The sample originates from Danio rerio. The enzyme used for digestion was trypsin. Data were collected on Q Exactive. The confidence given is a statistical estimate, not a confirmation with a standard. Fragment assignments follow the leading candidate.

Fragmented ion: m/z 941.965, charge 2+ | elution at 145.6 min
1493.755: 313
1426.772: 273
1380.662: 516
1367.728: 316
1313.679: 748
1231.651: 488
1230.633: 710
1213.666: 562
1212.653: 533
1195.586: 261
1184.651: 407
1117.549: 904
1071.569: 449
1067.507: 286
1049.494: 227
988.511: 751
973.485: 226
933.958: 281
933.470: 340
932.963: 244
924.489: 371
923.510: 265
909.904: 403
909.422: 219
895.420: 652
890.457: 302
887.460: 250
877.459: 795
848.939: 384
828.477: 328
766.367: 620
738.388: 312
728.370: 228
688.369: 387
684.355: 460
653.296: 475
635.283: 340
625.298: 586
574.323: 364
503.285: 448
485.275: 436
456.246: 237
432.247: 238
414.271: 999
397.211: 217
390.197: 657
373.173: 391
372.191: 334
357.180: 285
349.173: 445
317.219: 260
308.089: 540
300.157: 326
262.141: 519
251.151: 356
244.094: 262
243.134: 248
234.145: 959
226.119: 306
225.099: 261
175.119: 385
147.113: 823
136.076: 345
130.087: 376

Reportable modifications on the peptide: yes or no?
No, none.

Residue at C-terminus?
That is lysine (K).

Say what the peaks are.
130.09 is y1-NH3+; 147.11 is y1+; 225.10 is int(SH); 243.13 is int(LE); 244.09 is int(QD); 251.15 is int(HL); 262.14 is y2+; 300.16 is b3+; 357.18 is int(LQD); 372.19 is y3-H2O+; 373.17 is y3-NH3+; 390.20 is y3+; 485.28 is y4-H2O+; 503.29 is y4+; 574.32 is y5+; 625.30 is a6+; 635.28 is b6-H2O+; 653.30 is b6+; 684.36 is y12++; 688.37 is y6+; 766.37 is b7+; 848.94 is y15++; 887.46 is y8+; 895.42 is b8+; 932.96 is precursor-H2O++; 933.47 is precursor-NH3++; 988.51 is y9+; 1049.49 is b10-H2O+; 1067.51 is b10+; 1117.55 is y10+; 1195.59 is b11+; 1230.63 is y11+; 1380.66 is b13+; 1493.76 is b14+

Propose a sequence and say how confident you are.
ADLESHLETAQNALQDK
ID confidence: very high, 99%